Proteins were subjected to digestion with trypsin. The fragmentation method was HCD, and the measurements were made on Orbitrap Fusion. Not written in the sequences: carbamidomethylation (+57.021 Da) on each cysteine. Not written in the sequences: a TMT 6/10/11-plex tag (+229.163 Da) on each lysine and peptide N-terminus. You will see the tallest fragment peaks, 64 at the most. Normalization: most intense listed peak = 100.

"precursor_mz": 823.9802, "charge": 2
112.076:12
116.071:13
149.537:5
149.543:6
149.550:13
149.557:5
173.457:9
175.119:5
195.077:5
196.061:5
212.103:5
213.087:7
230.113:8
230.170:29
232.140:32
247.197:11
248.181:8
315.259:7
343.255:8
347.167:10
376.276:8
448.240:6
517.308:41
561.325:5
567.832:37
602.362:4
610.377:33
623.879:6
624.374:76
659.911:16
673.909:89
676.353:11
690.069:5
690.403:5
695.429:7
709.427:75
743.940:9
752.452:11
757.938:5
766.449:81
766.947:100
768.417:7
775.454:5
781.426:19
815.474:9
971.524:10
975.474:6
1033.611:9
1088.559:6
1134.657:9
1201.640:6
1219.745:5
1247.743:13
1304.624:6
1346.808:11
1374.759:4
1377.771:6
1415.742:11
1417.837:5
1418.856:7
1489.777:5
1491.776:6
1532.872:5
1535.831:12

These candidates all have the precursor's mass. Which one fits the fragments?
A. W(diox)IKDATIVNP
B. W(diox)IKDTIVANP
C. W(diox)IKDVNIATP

Option B, W(diox)IKDTIVANP.

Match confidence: good, 90%
Peak annotations: 116.071 y1, 212.103 y2-18, 213.087 y2-17, 230.113 y2, 230.170 tag ion, 448.240 b1, 561.325 b2, 567.832 b5(2+), 624.374 b6(2+), 673.909 b7(2+), 709.427 b8(2+), 757.938 b9-17(2+), 766.449 b9(2+), 766.947 b9(2+) 13C, 815.474 precursor-17(2+), 1033.611 b4, 1134.657 b5, 1219.745 a6, 1247.743 b6, 1346.808 b7, 1417.837 b8